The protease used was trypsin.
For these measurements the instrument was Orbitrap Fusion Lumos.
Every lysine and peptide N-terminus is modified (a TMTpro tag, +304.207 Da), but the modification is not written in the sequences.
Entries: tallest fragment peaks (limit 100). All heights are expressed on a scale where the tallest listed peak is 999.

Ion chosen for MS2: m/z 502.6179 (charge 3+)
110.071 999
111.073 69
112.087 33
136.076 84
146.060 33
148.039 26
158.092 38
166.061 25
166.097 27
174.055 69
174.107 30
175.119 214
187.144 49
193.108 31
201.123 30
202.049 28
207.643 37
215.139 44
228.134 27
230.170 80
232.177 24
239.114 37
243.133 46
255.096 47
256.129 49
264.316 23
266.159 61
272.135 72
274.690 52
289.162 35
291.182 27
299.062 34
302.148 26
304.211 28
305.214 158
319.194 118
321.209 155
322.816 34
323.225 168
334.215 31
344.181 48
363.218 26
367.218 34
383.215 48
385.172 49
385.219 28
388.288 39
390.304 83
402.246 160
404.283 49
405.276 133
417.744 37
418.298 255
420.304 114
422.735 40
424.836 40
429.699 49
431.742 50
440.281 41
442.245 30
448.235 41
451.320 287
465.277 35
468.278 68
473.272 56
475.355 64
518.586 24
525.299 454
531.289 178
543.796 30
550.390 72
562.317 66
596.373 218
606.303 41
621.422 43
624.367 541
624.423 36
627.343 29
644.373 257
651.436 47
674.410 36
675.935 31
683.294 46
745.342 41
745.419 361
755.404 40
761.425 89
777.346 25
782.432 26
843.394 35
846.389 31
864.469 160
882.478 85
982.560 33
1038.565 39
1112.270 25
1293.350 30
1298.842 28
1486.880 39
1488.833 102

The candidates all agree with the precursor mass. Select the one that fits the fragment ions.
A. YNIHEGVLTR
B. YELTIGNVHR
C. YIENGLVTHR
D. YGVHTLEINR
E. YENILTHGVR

Chosen: D (YGVHTLEINR). Compare the matched b and y ions: 3 for A, 4 for B, 3 for C, 13 for D and 3 for E.

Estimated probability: 99%
What each peak is: 110.071 [H immonium] | 112.087 [R-NH3 immonium] | 136.076 [Y immonium] | 158.092 [y(1)-NH3] | 175.119 [y(1)] | 187.144 [int TL-CO] | 215.139 [int TL] | 228.134 [int IN] | 239.114 [int HT] | 243.133 [int LE] | 272.135 [y(2)-NH3] | 289.162 [y(2)] | 305.214 [tag ion] | 344.181 [int TLE] | 385.219 [y(3)-NH3] | 402.246 [y(3)] | 422.735 [b(5)-H2O 2+] | 431.742 [b(5) 2+] | 440.281 [a(1)] | 468.278 [b(1)] | 525.299 [b(2)] | 531.289 [y(4)] | 543.796 [b(7)-H2O 2+] | 596.373 [a(3)] | 624.367 [b(3)] | 627.343 [y(5)-NH3] | 644.373 [y(5)] | 745.419 [y(6)] | 761.425 [b(4)] | 864.469 [y(7)-H2O] | 882.478 [y(7)] | 1038.565 [y(9)]